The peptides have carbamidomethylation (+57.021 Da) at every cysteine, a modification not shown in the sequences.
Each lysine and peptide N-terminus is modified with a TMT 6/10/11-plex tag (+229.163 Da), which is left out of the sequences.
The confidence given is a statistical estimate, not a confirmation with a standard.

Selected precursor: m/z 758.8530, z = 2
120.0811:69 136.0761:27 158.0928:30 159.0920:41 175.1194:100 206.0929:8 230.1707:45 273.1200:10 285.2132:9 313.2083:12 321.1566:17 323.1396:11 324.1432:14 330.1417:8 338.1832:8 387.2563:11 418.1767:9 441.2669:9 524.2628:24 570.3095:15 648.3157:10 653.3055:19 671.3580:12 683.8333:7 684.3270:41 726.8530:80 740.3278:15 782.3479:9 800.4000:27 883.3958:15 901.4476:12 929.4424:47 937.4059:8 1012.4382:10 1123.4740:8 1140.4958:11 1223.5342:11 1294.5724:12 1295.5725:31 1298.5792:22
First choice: M[+15.9949]QETEEWYR
How sure: firm, 99%
Modified residues: oxidation on M1 | Theoretical neutral mass: 1515.6867 Da | Mass error: +3.1 ppm | Intensity explained: 63% | Cleavages seen: 8 of 8 | Protein match: Glial fibrillary acidic protein (Gfap, P03995) | Location: 247-255 | Species: Mus musculus | Measured neutral mass: 1515.691 Da | Peptide ends: one end was not made by the enzyme | Stretches of unproven order: none
Assignments: immonium Y (136.08); y(1)-NH3 (158.09); immonium W (159.09); y(1) (175.12); whole tag (230.17); y(2)-NH3 (321.16); y(2) (338.18); b(2)-CH4SO (441.27); y(3) (524.26); b(3)-CH4SO (570.31); y(4) (653.31); b(4)-CH4SO (671.36); p-CH4SO++ (726.85); y(5) (782.35); b(5)-CH4SO (800.40); y(6) (883.40); b(6)-CH4SO (929.44); y(7) (1012.44); y(8)-NH3 (1123.47); y(8) (1140.50)

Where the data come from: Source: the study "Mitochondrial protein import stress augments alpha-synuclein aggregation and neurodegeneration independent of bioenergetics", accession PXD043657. Origin (species): Mus musculus. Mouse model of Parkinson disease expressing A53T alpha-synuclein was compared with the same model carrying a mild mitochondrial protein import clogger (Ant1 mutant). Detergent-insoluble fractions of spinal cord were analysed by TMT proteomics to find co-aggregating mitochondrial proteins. Sample details: material: spinal cord, Triton X-100 insoluble fraction; extract: 0.5% Triton X-100 insoluble fraction. Proteins were subjected to digestion with trypsin. Mass spectrometer: Orbitrap Fusion Lumos.